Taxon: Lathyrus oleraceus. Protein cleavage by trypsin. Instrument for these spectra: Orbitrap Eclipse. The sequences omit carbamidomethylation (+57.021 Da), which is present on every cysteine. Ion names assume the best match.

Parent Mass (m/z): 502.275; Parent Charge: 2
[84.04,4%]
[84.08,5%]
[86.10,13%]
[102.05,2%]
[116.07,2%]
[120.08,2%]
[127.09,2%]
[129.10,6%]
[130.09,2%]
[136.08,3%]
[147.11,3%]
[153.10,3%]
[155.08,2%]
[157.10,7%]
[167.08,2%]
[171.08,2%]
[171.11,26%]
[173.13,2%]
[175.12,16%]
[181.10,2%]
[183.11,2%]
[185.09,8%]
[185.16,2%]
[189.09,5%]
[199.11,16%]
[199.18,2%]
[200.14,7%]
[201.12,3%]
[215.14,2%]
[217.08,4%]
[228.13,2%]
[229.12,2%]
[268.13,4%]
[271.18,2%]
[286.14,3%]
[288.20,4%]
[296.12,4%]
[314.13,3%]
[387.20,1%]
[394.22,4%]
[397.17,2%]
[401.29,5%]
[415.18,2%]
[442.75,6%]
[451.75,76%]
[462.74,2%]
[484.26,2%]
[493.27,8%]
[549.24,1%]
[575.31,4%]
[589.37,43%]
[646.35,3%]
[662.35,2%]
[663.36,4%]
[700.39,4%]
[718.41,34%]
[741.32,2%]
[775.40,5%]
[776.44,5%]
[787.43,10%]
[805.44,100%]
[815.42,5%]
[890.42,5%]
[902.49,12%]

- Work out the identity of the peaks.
  y1 +R = 175.12; y2 +I = 288.20; y3 +L = 401.29; y5 +ST = 589.37; y6 +E = 718.41; y7 +S = 805.44; y8 +P = 902.49; y8^2 = 451.75; b2 +TP = 199.11; b3 +S = 286.14; b4 +E = 415.18; y2-NH3 = 271.18; y6-H2O = 700.39; y7-H2O = 787.43; y7-H2O^2 = 394.22; y8-H2O^2 = 442.75; b2-H2O = 181.10; b3-H2O = 268.13; b4-H2O = 397.17; a2 = 171.11; prec-H2O^2 = 493.27; internal PS-CO = 157.10; internal PS-H2O = 167.08; internal ST-H2O = 171.08; internal PS = 185.09; internal ST = 189.09; internal TL = 215.14; internal SE = 217.08; internal PSE-H2O = 296.12; internal PSE = 314.13; imm. E-H2O = 84.04; imm. L/I = 86.10; imm. E = 102.05

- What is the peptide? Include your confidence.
  TPSESTLIR
Estimated confidence: very strong